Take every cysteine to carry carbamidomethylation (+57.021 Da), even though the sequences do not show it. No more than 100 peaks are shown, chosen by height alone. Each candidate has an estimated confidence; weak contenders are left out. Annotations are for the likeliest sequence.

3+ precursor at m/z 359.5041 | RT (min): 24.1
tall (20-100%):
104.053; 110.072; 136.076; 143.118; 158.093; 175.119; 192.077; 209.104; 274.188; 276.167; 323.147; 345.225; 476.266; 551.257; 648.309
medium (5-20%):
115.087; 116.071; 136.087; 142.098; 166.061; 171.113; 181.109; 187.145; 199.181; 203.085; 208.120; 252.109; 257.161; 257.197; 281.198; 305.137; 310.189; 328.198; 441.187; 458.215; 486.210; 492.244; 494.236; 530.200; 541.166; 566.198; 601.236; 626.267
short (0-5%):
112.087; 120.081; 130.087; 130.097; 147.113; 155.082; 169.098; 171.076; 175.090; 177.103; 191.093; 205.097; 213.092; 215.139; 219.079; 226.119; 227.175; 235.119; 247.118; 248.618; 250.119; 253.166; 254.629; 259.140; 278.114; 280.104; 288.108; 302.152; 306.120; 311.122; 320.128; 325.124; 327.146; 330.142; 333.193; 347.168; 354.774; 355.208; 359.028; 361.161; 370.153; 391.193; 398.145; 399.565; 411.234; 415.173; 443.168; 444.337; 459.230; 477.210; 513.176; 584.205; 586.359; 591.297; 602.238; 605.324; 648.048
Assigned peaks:
175.119: y1 +R
274.188: y2 +V
345.225: y3 +A
476.266: y4 +M
591.297: y5 +D
209.104: b2 +AH
323.147: b3 +N
486.210: b4 +Y
601.236: b5 +D
158.093: y1-17
257.161: y2-17
328.198: y3-17
191.093: b2-18
305.137: b3-18
306.120: b3-17
584.205: b5-17
181.109: a2
458.215: a4
143.118: AV-28 internal
171.113: AV internal
175.090: MA-28 internal
203.085: MA internal
250.119: NY-28 internal
252.109: HN internal
278.114: NY internal
302.152: MAV internal
415.173: HNY internal
530.200: HNYD internal
104.053: Imm-M
110.072: Imm-H
112.087: Imm-R-17
136.076: Imm-Y
602.238: b5 M+1
Proposed sequence: AHNYDMAVR
How sure: 99%
Calculated mass: 1075.4869 Da
Bond coverage: 7 of 8
Probably co-isolated: APGFGDR (2+, m/z 360.18): b2 169.098, b3 226.119, y3 347.168, y4 494.236, y5 551.257, y6 648.309

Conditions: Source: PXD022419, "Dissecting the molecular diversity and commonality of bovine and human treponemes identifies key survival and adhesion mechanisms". Sample details: material: cell pellet. Cleaved with trypsin. Source instrument: Q Exactive.